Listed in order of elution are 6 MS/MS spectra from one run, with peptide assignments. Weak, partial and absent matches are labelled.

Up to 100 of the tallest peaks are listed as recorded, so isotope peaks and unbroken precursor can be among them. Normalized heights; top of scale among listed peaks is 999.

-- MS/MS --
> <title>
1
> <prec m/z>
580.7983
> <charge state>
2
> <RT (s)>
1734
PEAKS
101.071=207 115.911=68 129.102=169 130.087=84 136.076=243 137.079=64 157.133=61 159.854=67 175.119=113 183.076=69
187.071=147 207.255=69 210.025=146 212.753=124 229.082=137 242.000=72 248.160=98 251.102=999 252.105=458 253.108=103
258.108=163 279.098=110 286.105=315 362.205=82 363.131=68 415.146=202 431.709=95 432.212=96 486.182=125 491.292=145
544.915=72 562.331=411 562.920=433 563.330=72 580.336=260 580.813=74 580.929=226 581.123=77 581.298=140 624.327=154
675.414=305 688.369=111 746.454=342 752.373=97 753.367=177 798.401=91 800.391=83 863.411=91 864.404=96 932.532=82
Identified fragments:
175.119 y1
491.292 y4
562.331 y5
675.414 y6
746.454 y7
229.082 b2
286.105 b3
415.146 b4
486.182 b5
258.108 a3
563.330 y5 isotope
Top candidate: [+27.9949]-EAGEALATSKR
Confidence: good, 90%
Other possibilities: nothing close

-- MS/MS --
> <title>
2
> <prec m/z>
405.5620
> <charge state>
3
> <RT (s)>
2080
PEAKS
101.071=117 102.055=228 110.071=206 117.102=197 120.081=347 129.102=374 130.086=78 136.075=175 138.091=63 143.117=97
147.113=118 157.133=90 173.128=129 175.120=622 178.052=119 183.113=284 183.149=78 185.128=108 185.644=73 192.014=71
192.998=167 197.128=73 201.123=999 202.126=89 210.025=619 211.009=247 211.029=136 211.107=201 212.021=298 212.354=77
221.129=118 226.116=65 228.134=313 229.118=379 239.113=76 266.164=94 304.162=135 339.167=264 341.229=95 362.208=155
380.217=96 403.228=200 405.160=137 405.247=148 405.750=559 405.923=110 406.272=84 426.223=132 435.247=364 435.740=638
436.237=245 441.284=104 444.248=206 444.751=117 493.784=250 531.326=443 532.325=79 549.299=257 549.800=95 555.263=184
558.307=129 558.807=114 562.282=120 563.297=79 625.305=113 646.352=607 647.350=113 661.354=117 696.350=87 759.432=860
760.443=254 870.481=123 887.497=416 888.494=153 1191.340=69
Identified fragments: nothing assigned
Top candidate: unknown

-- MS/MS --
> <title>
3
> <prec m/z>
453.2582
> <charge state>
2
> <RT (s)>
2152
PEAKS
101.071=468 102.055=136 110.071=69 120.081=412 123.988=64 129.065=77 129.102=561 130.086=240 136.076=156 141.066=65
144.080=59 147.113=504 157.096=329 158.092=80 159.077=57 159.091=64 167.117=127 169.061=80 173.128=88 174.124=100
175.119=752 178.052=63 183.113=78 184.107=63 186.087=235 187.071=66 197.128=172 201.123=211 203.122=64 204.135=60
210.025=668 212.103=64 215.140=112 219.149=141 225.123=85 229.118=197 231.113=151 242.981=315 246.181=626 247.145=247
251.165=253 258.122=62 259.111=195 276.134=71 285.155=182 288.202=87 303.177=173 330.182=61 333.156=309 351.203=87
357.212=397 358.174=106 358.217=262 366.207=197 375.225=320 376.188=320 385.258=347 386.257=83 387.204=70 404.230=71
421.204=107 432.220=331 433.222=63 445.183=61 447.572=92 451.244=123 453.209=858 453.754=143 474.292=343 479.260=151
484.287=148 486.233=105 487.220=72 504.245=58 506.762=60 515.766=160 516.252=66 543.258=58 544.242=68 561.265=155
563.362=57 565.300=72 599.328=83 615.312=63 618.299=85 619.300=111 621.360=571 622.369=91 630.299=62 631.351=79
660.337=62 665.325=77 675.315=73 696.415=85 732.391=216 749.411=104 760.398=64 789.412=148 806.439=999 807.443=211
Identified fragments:
147.113 y1
246.181 y2
749.411 y7
157.096 b1
504.245 b4
561.265 b5
660.337 b6
130.086 y1-NH3
732.391 y7-NH3
366.207 y7-H2O^2+
486.233 b4-H2O
487.220 b4-NH3
543.258 b5-H2O
544.242 b5-NH3
129.102 a1
102.055 immonium E
120.081 immonium F
Top candidate: [+27.9949]-KFEAGVVK
Confidence: good, 85%
Other possibilities: nothing close

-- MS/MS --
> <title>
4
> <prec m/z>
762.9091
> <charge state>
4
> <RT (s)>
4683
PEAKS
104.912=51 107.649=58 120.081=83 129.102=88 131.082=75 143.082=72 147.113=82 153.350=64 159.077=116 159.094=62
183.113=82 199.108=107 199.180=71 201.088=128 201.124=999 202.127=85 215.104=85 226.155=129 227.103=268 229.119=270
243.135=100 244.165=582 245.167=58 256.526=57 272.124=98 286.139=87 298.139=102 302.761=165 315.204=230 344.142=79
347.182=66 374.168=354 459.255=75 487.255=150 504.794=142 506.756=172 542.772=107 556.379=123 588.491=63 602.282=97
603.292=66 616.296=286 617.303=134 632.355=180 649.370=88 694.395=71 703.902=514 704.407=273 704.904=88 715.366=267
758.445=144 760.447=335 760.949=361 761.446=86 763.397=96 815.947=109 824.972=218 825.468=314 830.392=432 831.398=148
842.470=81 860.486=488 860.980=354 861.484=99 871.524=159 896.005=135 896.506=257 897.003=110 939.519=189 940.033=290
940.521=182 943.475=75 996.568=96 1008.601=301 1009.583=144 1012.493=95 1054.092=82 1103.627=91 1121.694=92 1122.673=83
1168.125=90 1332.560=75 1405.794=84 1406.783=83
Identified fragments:
147.113 y1
244.165 y2
315.204 y3
556.379 y5
758.445 y7
871.524 y8
504.794 y9^2+
939.519 y18^2+
229.119 b2
602.282 b5
715.366 b6
943.475 b8
129.102 y1-H2O
226.155 y2-H2O
201.124 a2
374.168 int(PEF)
487.255 int(LPEF)
616.296 int(PEFIE)
120.081 immonium F
202.127 a2 isotope
245.167 y2 isotope
617.303 int(PEFIE) isotope
Top candidate: DLPEFIEVDLAN[+0.9840]AEIGTIVHLSDIKAPK
Confidence: good, 90%
Other possibilities: nothing close

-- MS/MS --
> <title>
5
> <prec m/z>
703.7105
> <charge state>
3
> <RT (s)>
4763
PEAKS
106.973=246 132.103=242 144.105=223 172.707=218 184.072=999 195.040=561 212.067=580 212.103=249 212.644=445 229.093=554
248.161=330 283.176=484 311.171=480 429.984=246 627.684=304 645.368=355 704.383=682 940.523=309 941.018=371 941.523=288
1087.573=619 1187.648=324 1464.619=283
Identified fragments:
248.161 y2
645.368 y5
1087.573 y9
940.523 y18^2+
229.093 b2
212.067 b2-NH3
212.103 int(PGG)
311.171 int(PGGV)
941.018 y18^2+ isotope
941.523 y18^2+ 2nd isotope
Top candidate: NNPGGVLQAAVEVVDHFITK isolated at M+1
Confidence: tentative, 60%
Other possibilities: nothing close

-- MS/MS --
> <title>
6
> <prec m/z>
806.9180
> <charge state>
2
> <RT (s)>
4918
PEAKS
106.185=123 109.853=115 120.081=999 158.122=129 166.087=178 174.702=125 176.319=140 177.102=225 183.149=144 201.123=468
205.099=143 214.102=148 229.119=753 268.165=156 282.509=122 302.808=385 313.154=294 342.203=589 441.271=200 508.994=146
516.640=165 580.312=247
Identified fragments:
166.087 y1
313.154 y2
580.312 y5
229.119 b2
342.203 b3
441.271 b4
201.123 a2
177.102 int(GF-CO)
205.099 int(GF)
268.165 int(PLG)
120.081 immonium F
Top candidate: N[+0.9840]LLVSYDINPLGFF
Confidence: good, 85%
Other possibilities: nothing close

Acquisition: Digestion enzyme: trypsin.